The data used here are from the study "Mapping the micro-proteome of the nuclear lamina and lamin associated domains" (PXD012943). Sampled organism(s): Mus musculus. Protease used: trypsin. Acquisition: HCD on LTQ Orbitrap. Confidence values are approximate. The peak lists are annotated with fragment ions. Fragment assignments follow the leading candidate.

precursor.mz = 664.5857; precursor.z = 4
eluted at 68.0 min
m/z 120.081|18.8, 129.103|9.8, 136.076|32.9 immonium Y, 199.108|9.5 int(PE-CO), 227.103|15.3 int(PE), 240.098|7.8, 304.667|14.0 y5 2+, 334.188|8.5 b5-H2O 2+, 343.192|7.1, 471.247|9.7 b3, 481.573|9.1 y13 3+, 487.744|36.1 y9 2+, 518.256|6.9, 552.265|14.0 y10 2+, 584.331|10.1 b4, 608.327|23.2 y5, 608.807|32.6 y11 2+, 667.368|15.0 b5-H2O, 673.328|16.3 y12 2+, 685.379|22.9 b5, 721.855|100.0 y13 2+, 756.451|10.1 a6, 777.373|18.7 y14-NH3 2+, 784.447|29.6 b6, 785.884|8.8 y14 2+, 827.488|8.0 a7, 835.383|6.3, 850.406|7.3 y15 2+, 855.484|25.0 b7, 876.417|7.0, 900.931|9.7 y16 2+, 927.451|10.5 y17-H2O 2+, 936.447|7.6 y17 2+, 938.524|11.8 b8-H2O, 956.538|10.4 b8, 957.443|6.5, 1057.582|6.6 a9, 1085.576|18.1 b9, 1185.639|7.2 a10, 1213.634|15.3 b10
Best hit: RWQLTVATEQPELEGPPDGYRGR
Match probability: 99%
Modified residues: none
Theoretical neutral mass: 2654.3201 Da
Intensity explained: 89%
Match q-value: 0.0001
Protein's organism: Mus musculus
Stretches of unproven order: R1-Q3, G15-D18, G19-R23